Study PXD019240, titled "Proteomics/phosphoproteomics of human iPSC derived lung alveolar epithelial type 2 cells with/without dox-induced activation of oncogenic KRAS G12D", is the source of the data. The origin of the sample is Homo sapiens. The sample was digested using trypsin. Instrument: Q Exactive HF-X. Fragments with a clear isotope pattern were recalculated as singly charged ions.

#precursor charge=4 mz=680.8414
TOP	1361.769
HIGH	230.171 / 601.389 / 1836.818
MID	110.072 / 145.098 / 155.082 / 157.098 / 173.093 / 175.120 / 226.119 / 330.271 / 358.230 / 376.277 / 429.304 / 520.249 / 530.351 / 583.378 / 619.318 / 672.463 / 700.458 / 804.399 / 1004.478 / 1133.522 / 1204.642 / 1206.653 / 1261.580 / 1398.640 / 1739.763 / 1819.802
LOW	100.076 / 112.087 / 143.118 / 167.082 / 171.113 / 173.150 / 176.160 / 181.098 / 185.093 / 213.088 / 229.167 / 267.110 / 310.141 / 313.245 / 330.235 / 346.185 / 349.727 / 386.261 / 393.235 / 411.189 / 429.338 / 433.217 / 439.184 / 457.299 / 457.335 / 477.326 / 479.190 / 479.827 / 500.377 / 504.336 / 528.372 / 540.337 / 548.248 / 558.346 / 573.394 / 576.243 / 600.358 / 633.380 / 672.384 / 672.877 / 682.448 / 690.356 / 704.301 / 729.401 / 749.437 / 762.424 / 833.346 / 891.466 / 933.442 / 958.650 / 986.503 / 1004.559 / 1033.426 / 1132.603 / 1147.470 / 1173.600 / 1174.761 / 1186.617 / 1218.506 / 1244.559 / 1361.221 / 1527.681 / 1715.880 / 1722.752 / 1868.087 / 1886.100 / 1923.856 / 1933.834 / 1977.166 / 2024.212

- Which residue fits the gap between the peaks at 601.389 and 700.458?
  The difference is 99.069, which corresponds to valine (V), residue mass 99.068.

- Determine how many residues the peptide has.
  The peptide has 24 residues.

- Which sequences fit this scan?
  ATAK(+229.16)VPSPPDEHQEAENAVSSGNR (prob. 0.99)

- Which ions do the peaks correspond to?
  175.120 is y1, 346.185 is y3, 433.217 is y4, 520.249 is y5, 619.318 is y6, 690.356 is y7, 804.399 is y8, 933.442 is y9, 1004.478 is y10, 1133.522 is y11, 1261.580 is y12, 1398.640 is y13, 1527.681 is y14, 1739.763 is y16, 1836.818 is y17, 1923.856 is y18, 173.093 is b2, 601.389 is b4, 700.458 is b5, 1244.559 is y12-NH3, 1722.752 is y16-NH3, 1819.802 is y17-NH3, 155.082 is b2-H2O, 226.119 is b3-H2O, 583.378 is b4-H2O, 682.448 is b5-H2O, 145.098 is a2, 573.394 is a4, 672.463 is a5, 310.141 is int(PPD), 439.184 is int(PPDE), 479.190 is int(PDEH), 528.372 is int(AK(+229.16)V), 530.351 is int(TAK(+229.16)), 576.243 is int(PPDEH), 704.301 is int(PPDEHQ), 110.072 is imm H, 112.087 is imm R-NH3, 230.171 is whole tag

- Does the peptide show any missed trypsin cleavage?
  1; cleavage was missed after K4.

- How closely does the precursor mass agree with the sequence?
  Theoretical m/z 680.8414; mass error 0.0 ppm.